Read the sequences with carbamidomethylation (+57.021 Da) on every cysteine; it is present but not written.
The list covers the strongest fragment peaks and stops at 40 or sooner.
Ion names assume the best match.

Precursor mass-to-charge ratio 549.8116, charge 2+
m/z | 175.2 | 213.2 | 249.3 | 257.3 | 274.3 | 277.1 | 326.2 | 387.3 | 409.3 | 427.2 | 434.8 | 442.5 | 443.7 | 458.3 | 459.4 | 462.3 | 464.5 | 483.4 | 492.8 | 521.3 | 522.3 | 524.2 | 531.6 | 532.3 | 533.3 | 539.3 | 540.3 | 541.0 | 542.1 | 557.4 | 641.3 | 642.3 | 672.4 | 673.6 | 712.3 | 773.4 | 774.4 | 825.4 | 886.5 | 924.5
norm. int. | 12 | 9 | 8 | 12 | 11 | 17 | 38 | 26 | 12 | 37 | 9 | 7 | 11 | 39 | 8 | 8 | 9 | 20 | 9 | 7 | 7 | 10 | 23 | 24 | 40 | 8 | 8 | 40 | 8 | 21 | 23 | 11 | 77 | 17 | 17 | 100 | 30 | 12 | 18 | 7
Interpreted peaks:
| m/z | ion |
|---|---|
| 773.4 | y7 |
| 672.4 | y6 |
| 541.0 | precursor-H2O²⁺ |
| 458.3 | y4 |
| 326.2 | b3 |
| 427.2 | b4 |
| 774.4 | y7 iso1 |
| 387.3 | y3 |
| 641.3 | b6 |
| 557.4 | y5 |
| 483.4 | y9-H2O²⁺ |
| 886.5 | y8 |
| 673.6 | y6 iso1 |
| 712.3 | b7 |
| 825.4 | b8 |
| 175.2 | y1 |
| 409.3 | b4-H2O |
| 274.3 | y2 |
| 443.7 | y8²⁺ |
| 642.3 | b6 iso1 |
| 524.2 | b5-H2O |
| 492.8 | y9²⁺ |
| 213.2 | b2 |
| 434.8 | y8-H2O²⁺ |
| 540.3 | y5-NH3 |
| 459.4 | y4 iso1 |
| 539.3 | y5-H2O |
| 924.5 | b9 |
First choice: DPLTDVALVR
Posterior probability: 99%
Modifications: none; Molecular formula: C48H83N13O16; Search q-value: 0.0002; Source protein: Peptidase, S1C (Protease Do) subfamily (MXAN_2995, Q1D819); Taxon: Myxococcus xanthus; Residues whose order the peaks leave open: none

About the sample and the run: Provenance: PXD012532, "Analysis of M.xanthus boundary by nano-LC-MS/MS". Source species: Myxococcus xanthus DK 1622. Sample conditions: strain: DK1622; material: colony cells from interaction zone; medium: CTT agar (1.5%); pairing: wild type with wild type (non-boundary); genotype: wild type. The protease here was trypsin. How were the spectra acquired? On LTQ Orbitrap Velos, using CID. Expect fragment mass errors of up to 0.5 m/z.